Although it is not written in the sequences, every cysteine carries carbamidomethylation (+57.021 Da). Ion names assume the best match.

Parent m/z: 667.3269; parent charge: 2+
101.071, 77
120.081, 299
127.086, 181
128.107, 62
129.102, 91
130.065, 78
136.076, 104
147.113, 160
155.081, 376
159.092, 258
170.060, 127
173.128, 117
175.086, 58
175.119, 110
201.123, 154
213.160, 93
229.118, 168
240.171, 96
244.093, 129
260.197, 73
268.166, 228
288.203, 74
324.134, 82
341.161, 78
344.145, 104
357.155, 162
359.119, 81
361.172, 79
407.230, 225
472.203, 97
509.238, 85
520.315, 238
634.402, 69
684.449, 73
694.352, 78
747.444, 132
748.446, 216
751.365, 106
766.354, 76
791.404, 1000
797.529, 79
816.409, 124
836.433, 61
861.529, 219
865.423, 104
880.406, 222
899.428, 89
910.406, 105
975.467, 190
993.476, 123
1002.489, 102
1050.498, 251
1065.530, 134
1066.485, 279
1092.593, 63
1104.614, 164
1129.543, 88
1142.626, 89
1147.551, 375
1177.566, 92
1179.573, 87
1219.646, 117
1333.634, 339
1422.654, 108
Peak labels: [(147.113, "y1 +K"), (509.238, "y5"), (751.365, "y7 +EI"), (880.406, "y8 +E"), (1066.485, "y9 +W"), (1179.573, "y10 +L"), (155.081, "b2 +GP"), (268.166, "b3 +L"), (129.102, "y1-H2O"), (816.409, "y8-CH4SO"), (1002.489, "y9-CH4SO"), (127.086, "a2"), (240.171, "a3"), (159.092, "W immonium")]
Likeliest peptide: GPLWEEISAGM[Oxidation]K
Posterior probability: 0.99
Mods: oxidation on M11 | Molecular formula: C59H92N14O19S | Matched intensity: 25% | Bonds covered: 6 of 11 | Order taken from the database: G1-P2, E6-I7, S8-M11

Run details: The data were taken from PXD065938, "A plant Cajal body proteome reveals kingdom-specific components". The sample was obtained from Nicotiana benthamiana. Conditions of this sample: material: leaf nuclear fractions and isolated Cajal bodies; extract: fluorescence-activated sorted nuclei and particles, crosslink reversed; method: label-free, Orbitrap Exploris 480, top20 HCD; pooled peak list. The protease here was trypsin. Note that fragments of known charge are reported as if singly charged.